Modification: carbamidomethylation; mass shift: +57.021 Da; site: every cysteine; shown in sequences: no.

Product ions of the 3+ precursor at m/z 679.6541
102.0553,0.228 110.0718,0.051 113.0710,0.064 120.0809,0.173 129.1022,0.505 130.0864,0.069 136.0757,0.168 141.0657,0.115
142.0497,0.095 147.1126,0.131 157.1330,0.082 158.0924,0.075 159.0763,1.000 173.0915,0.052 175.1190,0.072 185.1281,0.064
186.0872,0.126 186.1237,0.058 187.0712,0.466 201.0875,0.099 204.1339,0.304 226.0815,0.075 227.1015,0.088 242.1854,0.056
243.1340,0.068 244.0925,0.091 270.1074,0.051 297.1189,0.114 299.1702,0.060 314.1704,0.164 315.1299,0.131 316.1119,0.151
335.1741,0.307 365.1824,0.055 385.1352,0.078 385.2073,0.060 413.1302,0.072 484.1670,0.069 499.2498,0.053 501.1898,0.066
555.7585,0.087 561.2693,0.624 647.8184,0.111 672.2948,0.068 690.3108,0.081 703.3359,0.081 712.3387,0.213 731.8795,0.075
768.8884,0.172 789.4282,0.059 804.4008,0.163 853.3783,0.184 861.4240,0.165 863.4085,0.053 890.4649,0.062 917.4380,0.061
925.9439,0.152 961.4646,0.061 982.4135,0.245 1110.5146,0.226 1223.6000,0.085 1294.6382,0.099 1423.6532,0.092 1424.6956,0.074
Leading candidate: N(deam)AENAIEALKEYEPEMGK
How sure: very strong
Mods: deamidation on N1; Chemical formula: C87H137N21O33S; Calculated mass: 2035.9408 Da; Mass error: -0.2 ppm; Intensity explained: 87%; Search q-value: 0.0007; Stretches of unproven order: P14-E15
Marked peaks: 147.1126 is y_1, 204.1339 is y_2, 335.1741 is y_3, 561.2693 is y_5, 690.3108 is y_6, 853.3783 is y_7, 982.4135 is y_8, 1110.5146 is y_9, 555.7585 is y_9 2+, 1223.6000 is y_10, 1294.6382 is y_11, 647.8184 is y_11 2+, 712.3387 is y_12 2+, 768.8884 is y_13 2+, 804.4008 is y_14 2+, 861.4240 is y_15 2+, 925.9439 is y_16 2+, 961.4646 is y_17 2+, 187.0712 is b_2, 316.1119 is b_3, 501.1898 is b_5, 129.1022 is y_1-H2O, 130.0864 is y_1-NH3, 186.1237 is y_2-H2O, 672.2948 is y_6-H2O, 703.3359 is y_12-H2O 2+, 917.4380 is y_16-NH3 2+, 413.1302 is b_4-NH3, 484.1670 is b_5-NH3, 159.0763 is a_2, 157.1330 is internal AI-CO, 158.0924 is internal NA-CO, 173.0915 is internal AE-CO, 185.1281 is internal AI, 186.0872 is internal NA, 201.0875 is internal AE, 226.0815 is internal EN-H2O, 227.1015 is internal EP, 242.1854 is internal LK, 243.1340 is internal IE, 244.0925 is internal EN, 297.1189 is internal AEN-H2O, 299.1702 is internal NAI, 314.1704 is internal AIE, 315.1299 is internal AEN, 385.2073 is internal AIEA, 102.0553 is imm(E), 136.0757 is imm(Y)

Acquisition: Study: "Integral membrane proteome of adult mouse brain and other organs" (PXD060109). Taxonomy: Mus musculus. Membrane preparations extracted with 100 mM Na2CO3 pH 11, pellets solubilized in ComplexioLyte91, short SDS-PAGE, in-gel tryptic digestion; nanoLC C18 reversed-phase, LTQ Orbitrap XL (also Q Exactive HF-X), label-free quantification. Cleavage enzyme: trypsin.